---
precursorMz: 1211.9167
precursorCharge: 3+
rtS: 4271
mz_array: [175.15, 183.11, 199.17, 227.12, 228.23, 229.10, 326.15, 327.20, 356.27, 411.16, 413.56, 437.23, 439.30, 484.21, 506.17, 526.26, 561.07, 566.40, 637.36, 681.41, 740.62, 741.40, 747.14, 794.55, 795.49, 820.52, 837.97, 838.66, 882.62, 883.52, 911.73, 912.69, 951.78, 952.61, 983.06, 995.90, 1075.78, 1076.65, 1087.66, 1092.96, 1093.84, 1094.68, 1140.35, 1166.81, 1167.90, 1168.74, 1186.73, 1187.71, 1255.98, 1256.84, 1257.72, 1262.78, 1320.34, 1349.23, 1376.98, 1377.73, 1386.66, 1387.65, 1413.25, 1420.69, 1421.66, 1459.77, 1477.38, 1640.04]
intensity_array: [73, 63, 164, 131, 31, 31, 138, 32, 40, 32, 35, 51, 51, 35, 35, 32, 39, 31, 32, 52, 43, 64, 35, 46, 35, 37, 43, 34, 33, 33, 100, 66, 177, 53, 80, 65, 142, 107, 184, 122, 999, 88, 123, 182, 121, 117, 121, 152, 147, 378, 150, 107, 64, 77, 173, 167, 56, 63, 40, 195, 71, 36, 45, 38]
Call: LLEPLDLSGGDEDEGEAAGGPRGDN[+0.9840]ASPSPSGTPLVR
Match confidence: 0.80
Alternative assignments: none in contention
Neutral mass: 3632.728 Da
Peak assignments: [(175.15, "y1"), (199.17, "a2"), (227.12, "b2"), (356.27, "b3"), (484.21, "y4"), (566.40, "b5"), (681.41, "b6"), (794.55, "b7"), (911.73, "y19(2+)"), (983.06, "y21(2+)"), (1075.78, "y23(2+)"), (1087.66, "y34-H2O(3+)"), (1093.84, "y34(3+)"), (1140.35, "y24(2+)"), (1262.78, "y26(2+)"), (1320.34, "y27(2+)"), (1376.98, "y29(2+)"), (1420.69, "y30(2+)"), (1477.38, "y31(2+)"), (1640.04, "y34(2+)")]

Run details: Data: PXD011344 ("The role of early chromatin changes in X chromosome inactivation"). This one is from Mus musculus. Sample details: strain: TX1072 female embryonic stem cell line or derived clone; material: embryonic stem cell nuclear extract; extract: anti-FLAG immunoprecipitation, on-bead digest. Enzyme: trypsin. Peptides were fragmented with HCD and the spectra were recorded on Orbitrap Fusion. Fragments were measured at unit resolution, so match them within 0.5 m/z.